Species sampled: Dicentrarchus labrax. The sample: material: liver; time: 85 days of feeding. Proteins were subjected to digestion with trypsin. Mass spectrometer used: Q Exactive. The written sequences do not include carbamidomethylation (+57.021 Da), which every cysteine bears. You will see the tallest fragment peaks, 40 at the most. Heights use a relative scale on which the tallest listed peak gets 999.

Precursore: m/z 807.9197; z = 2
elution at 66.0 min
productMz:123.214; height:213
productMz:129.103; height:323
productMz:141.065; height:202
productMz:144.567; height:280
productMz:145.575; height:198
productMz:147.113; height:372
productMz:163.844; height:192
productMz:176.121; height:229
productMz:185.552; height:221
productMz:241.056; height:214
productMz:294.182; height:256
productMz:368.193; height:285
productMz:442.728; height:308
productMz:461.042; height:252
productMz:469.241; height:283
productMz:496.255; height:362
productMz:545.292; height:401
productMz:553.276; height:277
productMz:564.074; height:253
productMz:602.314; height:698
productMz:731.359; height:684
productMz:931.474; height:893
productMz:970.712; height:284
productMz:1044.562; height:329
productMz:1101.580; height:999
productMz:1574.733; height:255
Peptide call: GAGTGGLGLTVEGPTEAK
Confidence: fairly high, 90%
Modifications: none | Formula: C68H115N19O26 | Theoretical neutral mass: 1613.8261 Da | Error: -0.8 ppm | Backbone bonds with an ion: 7 of 17 | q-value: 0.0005
Ions assigned: {"129.10": "y1-18", "147.11": "y1", "496.26": "b7-18", "545.29": "y5", "553.28": "b8-18", "602.31": "y6", "731.36": "y7", "931.47": "y9", "1044.56": "y10", "1101.58": "y11"}